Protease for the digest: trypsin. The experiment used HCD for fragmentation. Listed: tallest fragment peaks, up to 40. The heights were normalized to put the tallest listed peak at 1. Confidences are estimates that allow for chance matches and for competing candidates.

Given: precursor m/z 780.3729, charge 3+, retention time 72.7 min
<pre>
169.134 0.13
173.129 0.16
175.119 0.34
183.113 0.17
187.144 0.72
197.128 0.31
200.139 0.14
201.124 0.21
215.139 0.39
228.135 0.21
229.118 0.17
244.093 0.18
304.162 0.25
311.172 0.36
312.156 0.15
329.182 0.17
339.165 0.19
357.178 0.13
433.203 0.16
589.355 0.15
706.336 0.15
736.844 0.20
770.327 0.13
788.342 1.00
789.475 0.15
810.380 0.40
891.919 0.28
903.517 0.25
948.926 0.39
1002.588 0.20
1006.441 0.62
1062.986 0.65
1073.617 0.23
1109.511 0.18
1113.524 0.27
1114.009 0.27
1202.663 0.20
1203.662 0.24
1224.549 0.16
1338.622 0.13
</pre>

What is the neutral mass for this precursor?
2338.097 Da, from (m/z − 1.00728) × 3.

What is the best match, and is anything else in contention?
LTLDNYFNLWRDPEEEER
Chance of being right: 99%

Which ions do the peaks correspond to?
| m/z | ion |
|---|---|
| 175.119 | y1 |
| 187.144 | a2 |
| 197.128 | b2-H2O |
| 200.139 | int(NL-CO) |
| 201.124 | int(LD-CO) |
| 215.139 | b2 |
| 228.135 | int(NL) |
| 229.118 | int(LD) |
| 304.162 | y2 |
| 433.203 | y3 |
| 736.844 | y11^2 |
| 770.327 | y6-H2O |
| 788.342 | y6 |
| 810.380 | y12^2 |
| 891.919 | y13^2 |
| 948.926 | y14^2 |
| 1006.441 | y15^2 |
| 1062.986 | y16^2 |
| 1113.524 | y17^2 |
Likely interfering peptide: EGGIEAVNSILDTIK/2 at m/z 779.92, with b3 244.093, b4 357.178, y5 589.355, y7 789.475, y8 903.517, y9 1002.588, y10 1073.617, y11 1202.663